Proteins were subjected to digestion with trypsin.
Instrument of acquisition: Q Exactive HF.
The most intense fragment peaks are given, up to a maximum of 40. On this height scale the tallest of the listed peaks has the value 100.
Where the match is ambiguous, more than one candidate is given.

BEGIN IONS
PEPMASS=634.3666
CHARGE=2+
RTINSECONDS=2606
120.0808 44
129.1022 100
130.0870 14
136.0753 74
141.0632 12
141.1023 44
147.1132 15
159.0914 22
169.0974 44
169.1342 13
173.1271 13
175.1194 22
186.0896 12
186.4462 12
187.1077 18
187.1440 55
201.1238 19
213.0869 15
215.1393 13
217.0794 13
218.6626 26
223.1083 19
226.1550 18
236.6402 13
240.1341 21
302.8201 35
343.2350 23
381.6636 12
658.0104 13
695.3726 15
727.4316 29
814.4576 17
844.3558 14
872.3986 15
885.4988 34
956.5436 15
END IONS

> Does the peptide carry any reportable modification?
The answer is no.

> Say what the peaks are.
  147.1132 y1
  343.2350 y3
  727.4316 y7
  885.4988 y9
  956.5436 y10
  215.1393 b2
  129.1022 y1-H2O
  130.0870 y1-NH3
  187.1440 a2
  240.1341 internal PAA

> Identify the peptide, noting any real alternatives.
TIPAASPISSPVK, probability 0.99

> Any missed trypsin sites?
No.

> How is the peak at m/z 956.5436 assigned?
The ion observed at m/z 956.5436 is y10. It represents the last 10 residues (AASPISSPVK), charge 1+.

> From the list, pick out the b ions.
b2.

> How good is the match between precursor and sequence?
Calculation gives m/z 634.3665, hence an error of +0.2 ppm.